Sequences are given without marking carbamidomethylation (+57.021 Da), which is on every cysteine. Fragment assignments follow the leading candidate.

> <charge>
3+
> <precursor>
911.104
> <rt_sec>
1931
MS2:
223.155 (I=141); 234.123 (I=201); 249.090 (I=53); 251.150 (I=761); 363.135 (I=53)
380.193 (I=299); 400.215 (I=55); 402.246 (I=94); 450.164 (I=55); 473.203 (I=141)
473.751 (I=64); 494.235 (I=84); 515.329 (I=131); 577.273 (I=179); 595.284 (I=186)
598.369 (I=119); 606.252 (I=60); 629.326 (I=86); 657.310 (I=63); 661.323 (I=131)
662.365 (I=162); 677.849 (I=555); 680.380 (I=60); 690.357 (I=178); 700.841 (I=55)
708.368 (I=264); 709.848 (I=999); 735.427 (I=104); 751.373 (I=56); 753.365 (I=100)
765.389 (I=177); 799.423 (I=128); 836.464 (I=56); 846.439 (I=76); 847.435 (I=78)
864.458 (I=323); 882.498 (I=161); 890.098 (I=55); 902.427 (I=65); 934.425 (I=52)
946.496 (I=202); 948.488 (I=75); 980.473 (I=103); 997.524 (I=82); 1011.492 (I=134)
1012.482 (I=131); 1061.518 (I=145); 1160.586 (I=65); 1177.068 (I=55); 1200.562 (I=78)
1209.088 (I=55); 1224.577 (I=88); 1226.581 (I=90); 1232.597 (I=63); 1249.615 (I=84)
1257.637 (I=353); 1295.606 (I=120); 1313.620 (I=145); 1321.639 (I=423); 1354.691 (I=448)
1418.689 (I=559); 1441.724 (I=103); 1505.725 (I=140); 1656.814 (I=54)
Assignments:
402.246,y3 +NLR
515.329,y4 +L
662.365,y5 +M(+15.99)
799.423,y6 +H
400.215,y6++
946.496,y7 +F
473.751,y7++
1061.518,y8 +D
1224.577,y9 +Y
1321.639,y10 +P
661.323,y10++
1418.689,y11 +P
709.848,y11++
1505.725,y12 +S
753.365,y12++
934.425,y15++ +M(+15.99)TN
251.150,b2 +LH
380.193,b3 +E
494.235,b4 +N
595.284,b5 +T
708.368,b6 +I
765.389,b7 +G
864.458,b8 +V
1011.492,b9 +M(+15.99)
1226.581,b11 +TN
1313.620,b12 +S
657.310,b12++
598.369,y5-CH4SO
735.427,y6-CH4SO
882.498,y7-CH4SO
997.524,y8-CH4SO
1160.586,y9-CH4SO
1257.637,y10-CH4SO
629.326,y10-CH4SO++
1354.691,y11-CH4SO
677.849,y11-CH4SO++
700.841,y11-H2O++
1441.724,y12-CH4SO
1656.814,y14-CH4SO
902.427,y15-CH4SO++
577.273,b5-H2O
690.357,b6-H2O
846.439,b8-H2O
847.435,b8-NH3
1249.615,b12-CH4SO
1295.606,b12-H2O
223.155,a2
836.464,a8
249.090,internal M(+15.99)T
363.135,internal M(+15.99)TN
450.164,internal M(+15.99)TNS
473.203,internal PPYD
Likeliest peptide: LHENTIGVM(+15.99)TNSPPYDFHM(+15.99)LNLR
Confidence: very strong
Modified residues: oxidation on M9 and oxidation on M19
Molecular formula: C119H183N33O37S2
Explained intensity: 91%
Observed mass: 2730.290 Da

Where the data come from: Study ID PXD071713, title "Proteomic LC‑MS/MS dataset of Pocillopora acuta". Sampled organism(s): Pocillopora acuta. Pools of 10 larvae extracted with TFA and neutralised with Tris, reduced (TCEP), alkylated (chloroacetamide), trypsin-digested and C18-desalted. NanoLC on CSH C18 with a 45 min gradient, Q Exactive HF, positive ESI, Top20 DDA. Sample details: material: whole larvae (pool of 10); time: stage 4 settler. The proteins were cleaved with trypsin. For these measurements the instrument was Q Exactive HF and fragmentation was done by HCD.